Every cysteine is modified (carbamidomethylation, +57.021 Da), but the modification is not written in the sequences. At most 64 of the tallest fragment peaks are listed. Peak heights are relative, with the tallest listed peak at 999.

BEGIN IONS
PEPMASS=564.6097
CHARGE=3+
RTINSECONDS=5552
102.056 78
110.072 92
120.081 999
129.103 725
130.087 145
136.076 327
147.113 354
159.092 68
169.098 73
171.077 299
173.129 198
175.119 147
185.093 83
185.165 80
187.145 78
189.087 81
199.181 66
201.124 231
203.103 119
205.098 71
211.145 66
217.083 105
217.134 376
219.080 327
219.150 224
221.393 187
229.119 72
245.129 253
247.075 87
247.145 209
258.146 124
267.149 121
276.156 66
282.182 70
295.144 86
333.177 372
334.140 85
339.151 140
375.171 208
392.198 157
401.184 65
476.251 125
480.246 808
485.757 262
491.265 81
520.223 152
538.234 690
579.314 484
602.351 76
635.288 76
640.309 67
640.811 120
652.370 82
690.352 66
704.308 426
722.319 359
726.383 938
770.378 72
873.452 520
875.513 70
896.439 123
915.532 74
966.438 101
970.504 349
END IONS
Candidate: DMKYPSPFFVFGEK
Confidence: high
Lower-ranked matches: none
Mods: none
Theoretical neutral mass: 1690.8065 Da
Error: +0.4 ppm
Share of listed intensity explained: 79%
Protein match: ATP-dependent RNA helicase A (DHX9, Q08211)
Protein positions: 1035-1048
Species: Homo sapiens
Fragment annotation:
102.056	imm E
120.081	imm F
129.103	y1-H2O
130.087	y1-NH3
136.076	imm Y
147.113	y1
185.093	int. PS
205.098	int. FG
217.134	int. PF-CO
219.080	a2
219.150	int. FV-CO
245.129	int. PF
247.075	b2
247.145	int. FV
258.146	y2-H2O
267.149	int. FF-CO
276.156	y2
295.144	int. FF
333.177	y3
334.140	int. FGE
375.171	b3
392.198	int. PFF
401.184	b7-H2O^2+
476.251	int. KYPS
480.246	y4
485.757	y8^2+
491.265	int. PFFV
520.223	b4-H2O
538.234	b4
579.314	y5
635.288	b5
704.308	b6-H2O
722.319	b6
726.383	y6
873.452	y7
966.438	b8
970.504	y8

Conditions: Derived from Homo sapiens. Conditions of this sample: material: bladder tissue; method: LC-MS/MS, Q Exactive HF. Fragmentation used: HCD.